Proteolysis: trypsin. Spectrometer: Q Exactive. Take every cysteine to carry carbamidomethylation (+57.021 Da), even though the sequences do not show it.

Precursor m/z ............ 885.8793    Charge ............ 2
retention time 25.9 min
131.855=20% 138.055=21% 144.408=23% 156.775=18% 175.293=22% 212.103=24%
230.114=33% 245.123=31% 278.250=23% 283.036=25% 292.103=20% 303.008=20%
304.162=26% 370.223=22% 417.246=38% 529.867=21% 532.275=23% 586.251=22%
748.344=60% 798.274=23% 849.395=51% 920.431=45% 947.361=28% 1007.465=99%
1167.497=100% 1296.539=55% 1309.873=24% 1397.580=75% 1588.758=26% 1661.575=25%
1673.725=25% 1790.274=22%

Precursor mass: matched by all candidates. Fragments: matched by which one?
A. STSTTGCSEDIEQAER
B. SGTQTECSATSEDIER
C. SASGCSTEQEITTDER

Answer B: SGTQTECSATSEDIER. b and y ions that find a matching peak: 1 for A, 10 for B and 1 for C.

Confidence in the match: 0.99
Peak assignments:
mz,ion
212.103,int(TQ-H2O)
230.114,int(TQ)
304.162,y(2)
417.246,y(3)
532.275,y(4)
586.251,b(6)-H2O
748.344,y(6)
849.395,y(7)
920.431,y(8)
1007.465,y(9)
1167.497,y(10)
1296.539,y(11)
1397.580,y(12)